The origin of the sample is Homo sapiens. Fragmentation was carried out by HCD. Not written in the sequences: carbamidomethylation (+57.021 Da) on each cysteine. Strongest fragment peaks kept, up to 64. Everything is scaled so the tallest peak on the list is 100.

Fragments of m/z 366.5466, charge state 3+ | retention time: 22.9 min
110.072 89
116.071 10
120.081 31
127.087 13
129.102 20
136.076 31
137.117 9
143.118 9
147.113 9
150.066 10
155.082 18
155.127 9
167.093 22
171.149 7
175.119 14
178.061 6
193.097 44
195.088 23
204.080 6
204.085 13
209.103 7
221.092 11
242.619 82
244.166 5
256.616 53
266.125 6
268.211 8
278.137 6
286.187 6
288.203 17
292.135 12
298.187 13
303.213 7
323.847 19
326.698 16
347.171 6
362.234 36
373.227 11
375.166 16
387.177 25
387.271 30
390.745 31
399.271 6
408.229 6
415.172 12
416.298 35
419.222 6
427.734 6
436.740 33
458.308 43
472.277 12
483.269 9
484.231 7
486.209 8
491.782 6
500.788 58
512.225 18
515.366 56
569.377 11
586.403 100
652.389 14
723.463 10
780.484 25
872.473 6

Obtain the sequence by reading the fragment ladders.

Since the precursor at m/z 366.5466 has charge 3+, its neutral mass is 1096.618 Da.

Reading from the C-terminal end, the y series starts at water plus a proton (19.018):
y1 147.113: +128.095 = K
y2 303.213: +156.100 = R
y3 416.298: +113.085 = L/I
y4 515.366: +99.068 = V
y5 586.403: +71.037 = A
y6 723.463: +137.060 = H
y7 780.484: +57.021 = G
Remainder from the last y ion to MH+: 317.14 = an unread stretch

The b ladder begins at 1.007 (a proton) and is read from the N-terminus:
b2 155.082: +154.075 = perhaps G + P (order unknown)
b4 375.166: +220.084 = perhaps G + Y (order unknown)
b5 512.225: +137.059 = H

b 155.082 plus y 780.484 differs from the neutral mass plus two protons by 163.07 = Y

Together the steps give (154.075 Da)YGHAVLRK, with each open stretch written as its mass. Leu and Ile weigh the same, so both are written L.

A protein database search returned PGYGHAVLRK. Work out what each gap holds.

Gap 154.075 -> PG (154.074)
The whole peptide comes to 1096.614 Da, against 1096.618 measured.

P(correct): 99%
Labelled peaks:
- y(1) +K, 147.113
- y(2) +R, 303.213
- y(3) +L, 416.298
- y(4) +V, 515.366
- y(5) +A, 586.403
- y(6) +H, 723.463
- y(6)²⁺, 362.234
- y(7) +G, 780.484
- y(7)²⁺, 390.745
- y(8)²⁺ +Y, 472.277
- y(9)²⁺ +G, 500.788
- b(2) +PG, 155.082
- b(4) +YG, 375.166
- b(5) +H, 512.225
- b(5)²⁺, 256.616
- b(6)²⁺ +A, 292.135
- y(1)-H2O, 129.102
- y(2)-NH3, 286.187
- y(3)-NH3, 399.271
- y(5)-NH3, 569.377
- a(2), 127.087
- a(4), 347.171
- a(5), 484.231
- int. GH-CO, 167.093
- int. GY-CO, 193.097
- int. GH, 195.088
- int. HA, 209.103
- int. GY, 221.092
- int. GHA, 266.125
- int. GYGH, 415.172
- imm H, 110.072
- imm Y, 136.076